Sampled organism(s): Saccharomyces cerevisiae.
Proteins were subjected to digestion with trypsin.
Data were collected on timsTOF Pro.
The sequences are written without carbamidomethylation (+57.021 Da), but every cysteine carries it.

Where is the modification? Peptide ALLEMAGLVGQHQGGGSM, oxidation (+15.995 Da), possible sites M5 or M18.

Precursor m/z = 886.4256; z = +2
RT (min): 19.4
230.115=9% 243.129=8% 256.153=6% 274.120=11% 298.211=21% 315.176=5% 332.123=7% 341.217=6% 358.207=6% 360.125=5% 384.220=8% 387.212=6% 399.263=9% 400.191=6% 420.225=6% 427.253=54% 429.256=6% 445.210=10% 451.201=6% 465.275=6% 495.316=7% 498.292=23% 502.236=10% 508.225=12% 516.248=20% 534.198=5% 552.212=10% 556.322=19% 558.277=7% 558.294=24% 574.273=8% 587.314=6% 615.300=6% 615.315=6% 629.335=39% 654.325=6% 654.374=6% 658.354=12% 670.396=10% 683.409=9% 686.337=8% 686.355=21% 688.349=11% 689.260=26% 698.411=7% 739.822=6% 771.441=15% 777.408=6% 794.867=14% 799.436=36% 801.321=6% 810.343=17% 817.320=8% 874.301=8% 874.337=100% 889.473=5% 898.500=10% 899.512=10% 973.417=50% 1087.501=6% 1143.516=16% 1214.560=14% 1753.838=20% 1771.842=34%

ALLEMAGLVGQHQGGGSM[+15.9949], with M18 as the site. b(6) at 629.335, y(9) at 874.337 and y(10) at 973.417 will fit M18 but will not fit M5.

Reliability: very high, 99%
Explained peaks: 552.212 y(6) | 689.260 y(7) | 817.320 y(8) | 874.337 y(9) | 973.417 y(10) | 1143.516 y(12) | 1214.560 y(13) | 298.211 b(3) | 427.253 b(4) | 558.294 b(5) | 629.335 b(6) | 686.355 b(7) | 799.436 b(8) | 898.500 b(9) | 534.198 y(6)-H2O | 810.343 y(9)-CH4SO | 658.354 a(7) | 771.441 a(8) | 1771.842 p | 341.217 internal AGLV | 445.210 internal LEMA | 451.201 internal GQHQ